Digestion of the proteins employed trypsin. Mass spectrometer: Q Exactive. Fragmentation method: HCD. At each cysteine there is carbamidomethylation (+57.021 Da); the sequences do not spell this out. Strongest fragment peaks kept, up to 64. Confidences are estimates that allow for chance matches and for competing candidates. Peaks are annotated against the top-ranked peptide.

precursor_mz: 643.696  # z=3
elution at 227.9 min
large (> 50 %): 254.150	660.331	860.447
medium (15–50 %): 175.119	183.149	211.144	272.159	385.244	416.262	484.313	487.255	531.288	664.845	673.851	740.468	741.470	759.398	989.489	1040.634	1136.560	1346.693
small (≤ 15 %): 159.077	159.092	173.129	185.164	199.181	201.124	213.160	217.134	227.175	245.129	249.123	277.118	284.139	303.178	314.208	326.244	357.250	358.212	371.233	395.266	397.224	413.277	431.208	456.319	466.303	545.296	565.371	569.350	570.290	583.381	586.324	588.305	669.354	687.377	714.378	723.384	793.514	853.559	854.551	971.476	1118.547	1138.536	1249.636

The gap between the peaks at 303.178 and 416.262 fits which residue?
gap=113.084; residue=leucine or isoleucine (L/I); residue mass=113.084

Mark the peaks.
159.077 -> b2, 173.129 -> internal SL-CO, 175.119 -> y1, 183.149 -> internal PL-CO, 185.164 -> internal LV-CO, 199.181 -> internal LL-CO, 201.124 -> internal SL, 211.144 -> internal PL, 213.160 -> internal LV, 227.175 -> internal LL, 249.123 -> internal FE-CO, 254.150 -> b3-H2O, 272.159 -> b3, 277.118 -> internal FE, 303.178 -> y2, 314.208 -> internal SLL, 326.244 -> internal LLV, 357.250 -> a4, 358.212 -> internal PLF, 385.244 -> b4, 413.277 -> internal SLLV, 416.262 -> y3, 456.319 -> a5, 466.303 -> b5-H2O, 484.313 -> b5, 487.255 -> internal PLFE, 531.288 -> y4, 565.371 -> b6-H2O, 583.381 -> b6, 588.305 -> internal PLFET, 660.331 -> y5, 664.845 -> y11-H2O^2, 673.851 -> y11^2, 714.378 -> y12-H2O^2, 723.384 -> y12^2, 759.398 -> y6, 793.514 -> b8, 860.447 -> y7, 971.476 -> y8-H2O, 989.489 -> y8, 1118.547 -> y9-H2O, 1136.560 -> y9, 1249.636 -> y10, 1346.693 -> y11

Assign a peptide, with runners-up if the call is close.
1. ASLLVVPLFETVEDLQR - 0.99

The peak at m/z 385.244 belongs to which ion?
The ion at m/z 385.244 is b4, corresponding to the first 4 residues (ASLL), charge 1+.

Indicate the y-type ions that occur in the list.
y1, y2, y3, y4, y5, y6, y7, y8, y9, y10, y11 and y12.

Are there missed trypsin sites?
Zero missed sites.